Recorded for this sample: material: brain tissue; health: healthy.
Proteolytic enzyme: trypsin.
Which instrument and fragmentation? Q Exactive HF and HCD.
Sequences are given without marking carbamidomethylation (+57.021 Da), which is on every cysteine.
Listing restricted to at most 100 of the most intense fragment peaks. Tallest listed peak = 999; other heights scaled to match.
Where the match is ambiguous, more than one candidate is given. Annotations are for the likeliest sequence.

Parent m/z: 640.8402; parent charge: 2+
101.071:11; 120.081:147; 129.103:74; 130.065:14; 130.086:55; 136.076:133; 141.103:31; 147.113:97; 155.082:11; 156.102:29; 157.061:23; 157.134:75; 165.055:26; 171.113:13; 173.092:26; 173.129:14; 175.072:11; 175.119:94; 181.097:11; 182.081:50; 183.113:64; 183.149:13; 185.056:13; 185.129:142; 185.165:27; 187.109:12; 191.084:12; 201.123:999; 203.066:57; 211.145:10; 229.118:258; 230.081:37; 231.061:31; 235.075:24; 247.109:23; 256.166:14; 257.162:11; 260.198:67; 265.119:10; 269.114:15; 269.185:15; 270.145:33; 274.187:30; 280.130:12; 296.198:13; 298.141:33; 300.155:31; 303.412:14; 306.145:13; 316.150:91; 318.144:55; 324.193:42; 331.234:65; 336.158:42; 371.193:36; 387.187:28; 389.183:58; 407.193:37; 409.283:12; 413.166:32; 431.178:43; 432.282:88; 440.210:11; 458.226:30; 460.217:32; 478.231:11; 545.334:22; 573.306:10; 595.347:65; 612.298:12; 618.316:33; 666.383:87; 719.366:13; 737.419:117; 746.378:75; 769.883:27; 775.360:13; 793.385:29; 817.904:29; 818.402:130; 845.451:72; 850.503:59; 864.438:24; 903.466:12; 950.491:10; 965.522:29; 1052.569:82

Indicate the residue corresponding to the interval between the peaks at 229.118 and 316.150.
Observed 87.032, residue mass 87.032, matched to serine (S).

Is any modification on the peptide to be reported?
The answer is no.

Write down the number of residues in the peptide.
Length: 12 residues.

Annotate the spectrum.
  147.113 y(1)
  260.198 y(2)
  331.234 y(3)
  432.282 y(4)
  595.347 y(5)
  666.383 y(6)
  737.419 y(7)
  850.503 y(8)
  965.522 y(9)
  1052.569 y(10)
  229.118 b(2)
  316.150 b(3)
  431.178 b(4)
  129.103 y(1)-H2O
  130.086 y(1)-NH3
  298.141 b(3)-H2O
  413.166 b(4)-H2O
  201.123 a(2)
  155.082 TA-H2O internal
  157.134 LA-CO internal
  173.092 TA internal
  175.072 SD-CO internal
  185.056 SD-H2O internal
  185.129 LA internal
  203.066 SD internal
  247.109 YT-H2O internal
  256.166 LAA internal
  265.119 YT internal
  300.155 DLA internal
  306.145 AAY internal
  318.144 AYT-H2O internal
  336.158 AYT internal
  371.193 DLAA internal
  387.187 SDLA internal
  407.193 AAYT internal
  136.076 imm(Y)

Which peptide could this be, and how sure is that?
DLSDLAAYTALK (confidence 99%)

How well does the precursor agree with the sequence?
Calculation gives m/z 640.8403, hence an error of -0.1 ppm.